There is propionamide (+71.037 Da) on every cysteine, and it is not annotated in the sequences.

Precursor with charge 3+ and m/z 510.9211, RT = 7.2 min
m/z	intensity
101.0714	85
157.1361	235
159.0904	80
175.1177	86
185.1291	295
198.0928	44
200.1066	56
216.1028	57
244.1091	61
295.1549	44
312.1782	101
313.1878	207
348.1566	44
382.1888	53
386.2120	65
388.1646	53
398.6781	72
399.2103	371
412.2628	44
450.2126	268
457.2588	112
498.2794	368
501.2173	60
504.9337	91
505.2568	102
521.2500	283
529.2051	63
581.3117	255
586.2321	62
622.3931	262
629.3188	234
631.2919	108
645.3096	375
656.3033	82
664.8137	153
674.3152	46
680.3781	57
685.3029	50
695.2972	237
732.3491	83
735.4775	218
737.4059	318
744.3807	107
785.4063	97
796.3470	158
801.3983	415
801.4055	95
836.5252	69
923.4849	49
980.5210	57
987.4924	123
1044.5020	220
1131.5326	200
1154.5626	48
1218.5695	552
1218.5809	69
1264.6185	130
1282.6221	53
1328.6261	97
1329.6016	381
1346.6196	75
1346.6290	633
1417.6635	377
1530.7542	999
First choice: LAQSSGWGVM(+15.99)VSHR
Match probability: 0.99
Lower-ranked matches: -
PTMs: oxidation on M10; Elemental formula: C65H103N21O20S; Bond coverage: 13 of 13; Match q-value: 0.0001; Measured neutral mass: 1529.741 Da
Peaks accounted for: imm. Q (101.0714) | a2 (157.1361) | imm. W (159.0904) | y1 (175.1177) | b2 (185.1291) | y3++ (200.1066) | internal GW (244.1091) | y2-NH3 (295.1549) | y2 (312.1782) | b3 (313.1878) | y3-NH3 (382.1888) | internal SGWG (388.1646) | y3 (399.2103) | y4 (498.2794) | y5-CH4SO (581.3117) | y5 (645.3096) | y12-H2O++ (664.8137) | y7-CH4SO (737.4059) | y6 (744.3807) | y7 (801.4055) | y8-CH4SO (923.4849) | y8 (987.4924) | y9 (1044.5020) | y10 (1131.5326) | y11 (1218.5695) | y12-CH4SO (1282.6221) | y12-H2O (1328.6261) | y12-NH3 (1329.6016) | y12 (1346.6290) | y13 (1417.6635) | prec (1530.7542)

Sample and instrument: Source species: Dicentrarchus labrax. Conditions of this sample: run type: pooled QC. For digestion, trypsin was used. Acquisition was done on TripleTOF 5600.